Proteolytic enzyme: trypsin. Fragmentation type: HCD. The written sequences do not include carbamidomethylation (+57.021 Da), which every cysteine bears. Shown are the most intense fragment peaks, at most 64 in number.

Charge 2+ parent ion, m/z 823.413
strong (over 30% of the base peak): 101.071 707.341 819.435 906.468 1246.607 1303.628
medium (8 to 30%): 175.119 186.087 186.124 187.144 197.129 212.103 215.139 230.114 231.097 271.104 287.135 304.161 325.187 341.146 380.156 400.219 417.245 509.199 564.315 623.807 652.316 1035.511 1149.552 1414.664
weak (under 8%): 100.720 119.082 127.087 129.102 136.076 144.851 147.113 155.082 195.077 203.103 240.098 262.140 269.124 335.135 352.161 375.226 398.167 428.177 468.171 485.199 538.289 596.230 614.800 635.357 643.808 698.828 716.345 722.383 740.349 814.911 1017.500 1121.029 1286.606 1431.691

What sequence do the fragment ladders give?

The precursor has m/z 823.413 and charge 2+, which gives a neutral mass of 1644.811 Da.

From the C-terminus, the y series, with water plus one proton (19.018) as its origin:
y1 175.119: +156.101 = R
y2 304.161: +129.042 = E
y3 417.245: +113.084 = L/I
y4 564.315: +147.070 = F
y5 635.357: +71.042 = A
y6 722.383: +87.026 = S
y7 819.435: +97.052 = P
y8 906.468: +87.033 = S
y9 1035.511: +129.043 = E
y10 1149.552: +114.041 = N
y11 1246.607: +97.055 = P
y12 1303.628: +57.021 = G
y13 1431.691: +128.063 = Q
What remains between the final y ion and the whole peptide (MH+)? 214.13 = tentatively L/I + T, order unknown

b series from the N-terminal end, starting value H+ (1.007):
b2 215.139: +214.132 = tentatively L/I + T, order unknown
b4 400.219: +185.080 = tentatively A + N, or G + Q, order unknown

What the steps support is <214.132>QGPNESPSAFLER; they leave the rest open. L = Leu or Ile.

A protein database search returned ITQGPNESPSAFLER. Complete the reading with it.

IT accounts for the 214.132 gap (calc. 214.132).
Calculated mass 1644.811 Da; observed 1644.811 Da.

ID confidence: confident, 99%
Peak annotations: 101.071 imm. Q; 127.087 internal GP-CO; 155.082 internal GP; 175.119 y1; 186.087 internal QG; 187.144 a2; 197.129 b2-H2O; 212.103 internal PN; 215.139 b2; 230.114 internal TQ; 269.124 internal GPN; 287.135 y2-NH3; 304.161 y2; 325.187 b3-H2O; 341.146 internal PNE; 398.167 internal GPNE; 400.219 b4; 417.245 y3; 428.177 internal PNES; 564.315 y4; 614.800 y11-H2O²⁺; 623.807 y11²⁺; 635.357 y5; 643.808 y12-NH3²⁺; 652.316 y12²⁺; 707.341 y13-H2O²⁺; 716.345 y13²⁺; 722.383 y6; 819.435 y7; 906.468 y8; 1017.500 y9-H2O; 1035.511 y9; 1149.552 y10; 1246.607 y11; 1286.606 y12-NH3; 1303.628 y12; 1414.664 y13-NH3; 1431.691 y13